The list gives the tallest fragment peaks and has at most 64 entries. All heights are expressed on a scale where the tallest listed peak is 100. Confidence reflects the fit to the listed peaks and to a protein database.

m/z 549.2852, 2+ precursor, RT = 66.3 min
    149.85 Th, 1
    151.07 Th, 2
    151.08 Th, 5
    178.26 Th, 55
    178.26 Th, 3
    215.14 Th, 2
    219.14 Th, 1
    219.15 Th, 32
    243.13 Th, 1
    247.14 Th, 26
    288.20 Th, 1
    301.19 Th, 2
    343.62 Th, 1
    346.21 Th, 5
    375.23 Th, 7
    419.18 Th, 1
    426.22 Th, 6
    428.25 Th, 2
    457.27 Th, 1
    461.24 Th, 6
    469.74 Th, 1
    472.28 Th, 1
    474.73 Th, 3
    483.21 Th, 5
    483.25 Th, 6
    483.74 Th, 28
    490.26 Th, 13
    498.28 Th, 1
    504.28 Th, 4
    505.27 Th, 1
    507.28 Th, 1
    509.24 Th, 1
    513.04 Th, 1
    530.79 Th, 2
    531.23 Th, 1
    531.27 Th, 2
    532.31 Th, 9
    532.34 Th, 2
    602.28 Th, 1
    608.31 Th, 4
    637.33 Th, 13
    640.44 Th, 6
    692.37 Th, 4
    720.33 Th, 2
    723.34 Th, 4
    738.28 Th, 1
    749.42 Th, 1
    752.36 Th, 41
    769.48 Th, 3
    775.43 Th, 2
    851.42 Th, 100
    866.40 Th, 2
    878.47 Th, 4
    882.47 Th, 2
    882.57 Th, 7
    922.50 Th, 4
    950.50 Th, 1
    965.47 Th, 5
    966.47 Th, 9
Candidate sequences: {"FVVDFDSRL": "99%"}
Mods: none
Chemical formula: C51H76N12O15
Calculated monoisotopic mass: 1096.5553 Da
Protein: Zinc finger protein ZFPM2 (ZFPM2, Q8WW38)
Protein's organism: Homo sapiens
Neutral mass: 1096.556 Da
Residues whose order the peaks leave open: none
Identified fragments: {"219.15": "a2", "247.14": "b2", "288.20": "y2", "346.21": "b3", "375.23": "y3", "426.22": "y7(2+)", "461.24": "b4", "474.73": "b8-H2O(2+)", "483.74": "b8(2+)", "490.26": "y4", "608.31": "b5", "637.33": "y5", "723.34": "b6", "752.36": "y6", "851.42": "y7", "950.50": "y8", "966.47": "b8"}

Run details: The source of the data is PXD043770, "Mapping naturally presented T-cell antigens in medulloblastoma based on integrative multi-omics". Source organism: Homo sapiens. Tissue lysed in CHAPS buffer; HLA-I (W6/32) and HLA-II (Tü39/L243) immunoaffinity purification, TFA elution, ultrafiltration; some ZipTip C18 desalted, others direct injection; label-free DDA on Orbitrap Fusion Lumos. Sample details: material: brain tumor tissue; clinical group: medulloblastoma; extract: HLA class I immunoprecipitation (W6/32). Digestion enzyme: none used. Spectra were acquired by CID fragmentation; the instrument was Orbitrap Fusion Lumos.